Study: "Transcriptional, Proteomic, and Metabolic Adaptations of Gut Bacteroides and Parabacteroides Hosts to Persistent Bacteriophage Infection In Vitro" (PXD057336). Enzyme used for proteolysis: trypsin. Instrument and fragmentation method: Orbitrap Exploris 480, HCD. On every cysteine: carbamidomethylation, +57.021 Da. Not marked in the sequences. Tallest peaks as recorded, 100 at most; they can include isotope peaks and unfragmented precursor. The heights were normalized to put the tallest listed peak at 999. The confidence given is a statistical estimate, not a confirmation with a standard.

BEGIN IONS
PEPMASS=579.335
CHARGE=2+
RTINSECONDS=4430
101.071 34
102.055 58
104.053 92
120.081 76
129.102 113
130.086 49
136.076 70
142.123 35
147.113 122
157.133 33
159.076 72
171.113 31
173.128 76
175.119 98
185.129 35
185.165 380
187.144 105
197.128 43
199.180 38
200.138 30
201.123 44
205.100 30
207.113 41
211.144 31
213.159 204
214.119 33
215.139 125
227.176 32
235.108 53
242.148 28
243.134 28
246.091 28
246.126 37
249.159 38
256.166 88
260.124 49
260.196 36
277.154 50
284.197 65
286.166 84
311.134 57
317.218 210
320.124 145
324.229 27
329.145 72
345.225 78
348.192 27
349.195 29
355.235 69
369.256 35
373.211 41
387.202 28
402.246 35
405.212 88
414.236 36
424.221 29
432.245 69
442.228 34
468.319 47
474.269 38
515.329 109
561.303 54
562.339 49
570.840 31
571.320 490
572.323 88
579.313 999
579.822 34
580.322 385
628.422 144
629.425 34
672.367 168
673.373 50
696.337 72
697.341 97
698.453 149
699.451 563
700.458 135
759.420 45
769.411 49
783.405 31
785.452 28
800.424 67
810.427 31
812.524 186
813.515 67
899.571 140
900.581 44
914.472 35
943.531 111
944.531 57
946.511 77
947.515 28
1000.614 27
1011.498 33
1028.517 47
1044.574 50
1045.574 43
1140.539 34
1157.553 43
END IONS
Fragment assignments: y6 = 698.453, b2 = 215.139, y1 = 147.113, y1-H2O = 129.102, y8 = 943.531, a2 = 187.144, immonium M = 104.053, immonium E = 102.055, y8 iso1 = 944.531, y9 = 1044.574, y1-NH3 = 130.086, b2-H2O = 197.128, y9 iso1 = 1045.574
Proposed peptide: LTMNPLLVEK (confidence 90%)
Backbone bonds with an ion: 4 of 9 | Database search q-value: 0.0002 | Neutral mass: 1156.655 Da
Likely interfering peptide: IVAALLENNQTPEGIR (3+, m/z 579.99): y1 = 175.119, b2 = 213.159, b3 = 284.197, y3 = 345.225, b4 = 355.235, b5 = 468.319, y4 = 474.269, y5 = 571.320, y6 = 672.367, y7 = 800.424, y8 = 914.472, y9 = 1028.517, y10 = 1157.553